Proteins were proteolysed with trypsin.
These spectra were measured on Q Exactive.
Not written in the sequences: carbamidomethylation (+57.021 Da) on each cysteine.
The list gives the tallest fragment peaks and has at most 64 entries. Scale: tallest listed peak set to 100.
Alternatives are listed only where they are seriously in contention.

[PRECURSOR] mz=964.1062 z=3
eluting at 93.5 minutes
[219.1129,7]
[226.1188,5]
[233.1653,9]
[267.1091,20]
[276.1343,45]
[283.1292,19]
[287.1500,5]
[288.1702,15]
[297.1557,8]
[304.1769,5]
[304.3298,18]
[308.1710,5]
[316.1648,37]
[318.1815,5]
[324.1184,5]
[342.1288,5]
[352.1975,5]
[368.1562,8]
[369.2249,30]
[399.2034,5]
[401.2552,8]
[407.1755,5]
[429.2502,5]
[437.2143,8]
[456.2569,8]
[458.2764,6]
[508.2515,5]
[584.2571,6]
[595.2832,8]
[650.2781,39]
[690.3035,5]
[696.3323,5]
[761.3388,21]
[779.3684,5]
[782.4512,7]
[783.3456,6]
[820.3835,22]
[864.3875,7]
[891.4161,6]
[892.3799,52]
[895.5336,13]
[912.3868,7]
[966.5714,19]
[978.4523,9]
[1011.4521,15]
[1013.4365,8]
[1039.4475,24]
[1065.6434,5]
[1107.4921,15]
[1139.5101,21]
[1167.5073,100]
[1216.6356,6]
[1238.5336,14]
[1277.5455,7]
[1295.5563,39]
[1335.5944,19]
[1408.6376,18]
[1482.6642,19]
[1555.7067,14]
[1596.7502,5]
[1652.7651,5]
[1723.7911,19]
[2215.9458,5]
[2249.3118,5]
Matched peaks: int. AF = 219.11 | int. QP = 226.12 | int. HE = 267.11 | int. FQ = 276.13 | y(2) = 283.13 | b(2)-NH3 = 287.15 | int. QPA = 297.16 | b(2) = 304.18 | int. GIH = 308.17 | int. PAF = 316.16 | int. FLG = 318.18 | int. HET = 368.16 | int. MFQ = 407.18 | int. PAFL = 429.25 | int. GIHE = 437.21 | b(9)++ = 584.26 | y(5) = 650.28 | b(5) = 690.30 | b(6) = 761.34 | y(7) = 820.38 | a(7) = 864.39 | y(8) = 891.42 | b(7) = 892.38 | y(9) = 978.45 | a(8) = 1011.45 | b(8) = 1039.45 | y(10) = 1107.49 | a(9) = 1139.51 | b(9) = 1167.51 | y(11) = 1238.53 | y(12)-H2O = 1277.55 | y(12) = 1295.56 | b(11) = 1335.59 | y(13) = 1408.64 | b(12) = 1482.66 | y(14) = 1555.71 | b(14) = 1652.77 | y(16) = 1723.79
Rank 1: FRCPEAMFQPAFLGMESAGIHETTY, probability 99%
PTMs: only the fixed ones
Elemental formula: C129H188N32O38S3
Precursor error: +1.5 ppm
Intensity explained: 75%
Bonds covered: 16 of 24
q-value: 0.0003
Specificity: one end was not made by the enzyme
Residues the ladder does not order: F1-R2, C3-E5, P10-A11, G19-I20, H21-T23, T24-Y25